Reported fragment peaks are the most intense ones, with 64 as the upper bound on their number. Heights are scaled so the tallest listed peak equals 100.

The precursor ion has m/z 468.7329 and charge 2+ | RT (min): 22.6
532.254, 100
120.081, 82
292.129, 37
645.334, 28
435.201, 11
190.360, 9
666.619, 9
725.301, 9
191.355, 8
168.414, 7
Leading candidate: SGFLPMER - 90%
Elemental formula: C41H65N11O12S
Intensity explained: 86%
Backbone bonds with an ion: 3 of 7
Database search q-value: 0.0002
Protein match: Exodeoxyribonuclease III (xth, A0A4V1GMA5)
Protein's organism: Eubacterium maltosivorans
Marked peaks:
mz,ion
532.254,y_4
120.081,immonium F
292.129,b_3
645.334,y_5
435.201,y_3

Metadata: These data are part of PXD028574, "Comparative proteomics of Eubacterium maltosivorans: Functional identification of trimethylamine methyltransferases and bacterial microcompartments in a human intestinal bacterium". organism=Eubacterium maltosivorans. Conditions of this sample: material: cells; medium: basal medium with 2.5 g/L peptone and 2.5 g/L yeast extract; time: late exponential phase. Enzyme used for proteolysis: trypsin. Tandem mass spectra were obtained on Orbitrap Exploris 480 by means of HCD fragmentation.